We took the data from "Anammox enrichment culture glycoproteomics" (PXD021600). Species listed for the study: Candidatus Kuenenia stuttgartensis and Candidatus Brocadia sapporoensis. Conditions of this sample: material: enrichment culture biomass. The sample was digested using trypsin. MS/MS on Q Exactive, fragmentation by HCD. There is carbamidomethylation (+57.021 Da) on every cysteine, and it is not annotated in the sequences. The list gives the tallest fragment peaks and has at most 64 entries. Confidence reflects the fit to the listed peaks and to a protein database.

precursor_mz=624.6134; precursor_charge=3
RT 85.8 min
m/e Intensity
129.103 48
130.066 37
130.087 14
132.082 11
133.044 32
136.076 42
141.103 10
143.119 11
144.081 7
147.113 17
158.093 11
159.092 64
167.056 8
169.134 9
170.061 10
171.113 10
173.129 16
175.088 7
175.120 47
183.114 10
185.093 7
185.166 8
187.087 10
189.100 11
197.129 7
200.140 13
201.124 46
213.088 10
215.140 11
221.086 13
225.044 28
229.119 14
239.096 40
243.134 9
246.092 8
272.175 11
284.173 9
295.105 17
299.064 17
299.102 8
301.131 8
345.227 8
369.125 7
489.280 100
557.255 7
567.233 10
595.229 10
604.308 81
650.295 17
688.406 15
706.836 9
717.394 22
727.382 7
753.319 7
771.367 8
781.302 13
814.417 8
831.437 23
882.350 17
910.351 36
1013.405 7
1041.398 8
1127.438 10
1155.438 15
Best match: GGGCQIWEMNIDGSGLR + a sodium ion in place of a proton (+21.982 Da) (site open) (0.90)
Protein match: Hydrazine synthase subunit alpha (kuste2861, Q1Q0T2)
Protein positions: 127-143
Taxon: Kuenenia stuttgartiensis
Observed mass: 1870.818 Da
Identified fragments:
imm C(cam): 133.044
y(1)-NH3: 158.093
imm W: 159.092
y(1): 175.120
y(3): 345.227
y(5): 489.280
y(10)++: 557.255
y(6): 604.308
y(11)++: 650.295
y(12)++: 706.836
y(7): 717.394
y(8)-NH3: 814.417
y(8): 831.437
b(8): 910.351
a(9): 1013.405
b(9): 1041.398
a(10): 1127.438
b(10): 1155.438